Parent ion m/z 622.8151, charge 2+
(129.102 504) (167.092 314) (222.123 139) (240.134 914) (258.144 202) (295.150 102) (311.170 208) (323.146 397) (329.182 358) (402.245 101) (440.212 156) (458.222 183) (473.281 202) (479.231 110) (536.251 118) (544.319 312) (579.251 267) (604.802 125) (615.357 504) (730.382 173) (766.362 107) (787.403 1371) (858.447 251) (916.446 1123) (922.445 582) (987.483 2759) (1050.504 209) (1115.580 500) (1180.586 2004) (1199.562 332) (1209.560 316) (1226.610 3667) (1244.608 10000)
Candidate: EKAEGDAAALNR
Assignment confidence: firm
Not ruled out: -
Elemental formula: C50H85N17O20
Mass error: -0.0 ppm
Explained intensity: 32%
Backbone bonds with an ion: 9 of 11
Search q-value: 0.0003
Protein match: Tropomyosin alpha-4 chain (Tpm4, Q6IRU2)
Residues: 43-54
Protein's organism: Mus musculus
Identified fragments: b2-H2O = 240.134, b2 = 258.144, b3-H2O = 311.170, b3 = 329.182, y3 = 402.245, b4-H2O = 440.212, b4 = 458.222, y4 = 473.281, y5 = 544.319, y6 = 615.357, y7 = 730.382, y8 = 787.403, y9 = 916.446, y10 = 987.483, y11 = 1115.580

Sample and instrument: The sample material stems from Mus musculus. Recorded for this sample: material: CD4+ effector T cells; extract: Strep-Tactin affinity purification of PD-1 complexes. Protein cleavage by trypsin. The mass spectrometer was Orbitrap Fusion Lumos. The peak lists were processed by MaxQuant, which moves fragments of known charge to their 1+ m/z.